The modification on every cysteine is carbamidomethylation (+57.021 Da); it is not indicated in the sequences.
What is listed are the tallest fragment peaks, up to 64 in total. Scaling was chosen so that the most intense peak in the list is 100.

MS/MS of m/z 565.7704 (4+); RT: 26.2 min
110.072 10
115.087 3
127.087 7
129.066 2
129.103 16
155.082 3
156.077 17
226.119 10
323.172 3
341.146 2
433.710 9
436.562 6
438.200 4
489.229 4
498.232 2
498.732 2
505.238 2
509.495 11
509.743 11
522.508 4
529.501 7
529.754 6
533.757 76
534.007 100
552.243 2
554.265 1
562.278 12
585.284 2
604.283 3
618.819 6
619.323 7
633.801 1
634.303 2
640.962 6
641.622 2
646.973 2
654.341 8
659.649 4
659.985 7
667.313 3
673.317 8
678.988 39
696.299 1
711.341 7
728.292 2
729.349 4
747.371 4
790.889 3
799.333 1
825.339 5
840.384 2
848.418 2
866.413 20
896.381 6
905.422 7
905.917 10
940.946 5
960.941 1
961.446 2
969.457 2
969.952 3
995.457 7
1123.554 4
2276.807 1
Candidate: AGPPQDNSGEALKEPERAQEH (confidence 0.99)
Mass error: +0.4 ppm
Share of listed intensity explained: 78%
Source protein: DENN domain-containing protein 2D (DENND2D, Q9H6A0)
Position in protein: 22-42
Species: Homo sapiens
Residues the ladder does not order: A1-G2, D6-N7, G9-E10, P15-E20
Fragment ions: y1 (156.077), y7 (866.413), y7++ (433.710), y8 (995.457), y8++ (498.232), y9 (1123.554), y9++ (562.278), y10++ (618.819), y11++ (654.341), y11+++ (436.562), y13++ (747.371), y14++ (790.889), y16++ (905.422), y17++ (969.457), y18+++ (678.988), y18++++ (509.495), y19+++ (711.341), y19++++ (533.757), b2 (129.066), b3 (226.119), b4 (323.172), y8-H2O++ (489.229), y17-NH3++ (960.941), internal PQD (341.146), internal PPQD (438.200), internal PPQDN (552.243), imm. H (110.072), y8++ isotope (498.732), y18++++ isotope (509.743), y19++++ isotope (534.007), y10++ isotope (619.323), y16++ isotope (905.917), y17-NH3++ isotope (961.446), y17++ isotope (969.952)

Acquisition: The material is from Homo sapiens. Fragmentation used: HCD.